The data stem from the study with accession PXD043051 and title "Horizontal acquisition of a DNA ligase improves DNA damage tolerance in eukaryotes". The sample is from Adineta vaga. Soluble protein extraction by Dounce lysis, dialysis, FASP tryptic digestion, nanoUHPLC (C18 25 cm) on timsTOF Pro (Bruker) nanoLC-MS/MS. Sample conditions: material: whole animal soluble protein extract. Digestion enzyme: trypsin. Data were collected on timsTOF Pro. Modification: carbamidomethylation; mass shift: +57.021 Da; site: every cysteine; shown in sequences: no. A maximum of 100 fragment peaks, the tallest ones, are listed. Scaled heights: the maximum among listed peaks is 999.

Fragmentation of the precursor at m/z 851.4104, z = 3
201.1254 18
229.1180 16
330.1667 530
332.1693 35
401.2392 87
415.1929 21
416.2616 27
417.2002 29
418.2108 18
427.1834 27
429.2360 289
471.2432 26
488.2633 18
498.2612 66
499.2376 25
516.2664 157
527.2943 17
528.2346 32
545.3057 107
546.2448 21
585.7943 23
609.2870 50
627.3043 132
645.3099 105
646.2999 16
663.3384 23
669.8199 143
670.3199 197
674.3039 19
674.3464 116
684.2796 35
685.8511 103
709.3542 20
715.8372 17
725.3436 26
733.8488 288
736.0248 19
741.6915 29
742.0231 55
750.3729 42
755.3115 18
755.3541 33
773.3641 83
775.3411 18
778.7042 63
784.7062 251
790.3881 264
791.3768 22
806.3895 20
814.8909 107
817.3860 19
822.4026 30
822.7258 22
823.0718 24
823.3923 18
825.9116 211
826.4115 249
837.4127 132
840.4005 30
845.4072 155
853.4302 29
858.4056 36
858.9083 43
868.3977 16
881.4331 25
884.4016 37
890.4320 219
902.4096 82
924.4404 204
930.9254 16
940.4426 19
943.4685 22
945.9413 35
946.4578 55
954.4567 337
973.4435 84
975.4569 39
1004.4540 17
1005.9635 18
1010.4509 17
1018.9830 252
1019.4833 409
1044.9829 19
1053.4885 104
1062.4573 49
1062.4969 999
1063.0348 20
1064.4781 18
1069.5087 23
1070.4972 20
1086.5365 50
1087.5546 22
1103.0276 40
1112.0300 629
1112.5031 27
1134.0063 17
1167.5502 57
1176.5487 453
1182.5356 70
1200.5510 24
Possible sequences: {"SLEVSEQEAIQREESYEEQIR": "uncertain, 50%", "SLEVSEQEALQREESYEEQIR": "uncertain, 50%"}
These differ only by I and L, which have the same mass.
Observed mass: 2551.209 Da
Fragment matches, assuming the first: y3 +QIR (416.2616), y4 +E (545.3057), y5 +E (674.3464), y6 +Y (837.4127), y7 +S (924.4404), y8 +E (1053.4885), y9 +E (1182.5356), y10++ +R (669.8199), y11++ +Q (733.8488), y12++ +I (790.3881), y13++ +A (825.9116), y14++ +E (890.4320), y15++ +Q (954.4567), y16++ +E (1018.9830), y17++ +S (1062.4969), y18++ +V (1112.0300), y18+++ (741.6915), y19++ +E (1176.5487), y19+++ (784.7062), y20+++ +L (822.4026), b2 +SL (201.1254), b3 +E (330.1667), b4 +V (429.2360), b5 +S (516.2664), b6 +E (645.3099), b7 +Q (773.3641), b8 +E (902.4096), b9 +A (973.4435), b10 +I (1086.5365), b12++ +QR (685.8511), b13++ +E (750.3729), b14++ +E (814.8909), b15++ +S (858.4056), b17++ +YE (1004.4540), y4-H2O (527.2943), y11-NH3++ (725.3436), y13-NH3++ (817.3860), y14-H2O++ (881.4331), y15-NH3++ (945.9413), y18-H2O++ (1103.0276), y19-H2O++ (1167.5502), b5-H2O (498.2612), b6-H2O (627.3043), b7-H2O (755.3541), b8-H2O (884.4016), b10-NH3 (1069.5087), b14-NH3++ (806.3895), b16-H2O++ (930.9254), a4 (401.2392), precursor-H2O+++ (845.4072), EV internal (229.1180), REE internal (415.1929), y10++ iso1 (670.3199), y18+++ iso1 (742.0231), y13++ iso1 (826.4115), b15++ iso1 (858.9083), y16++ iso1 (1019.4833)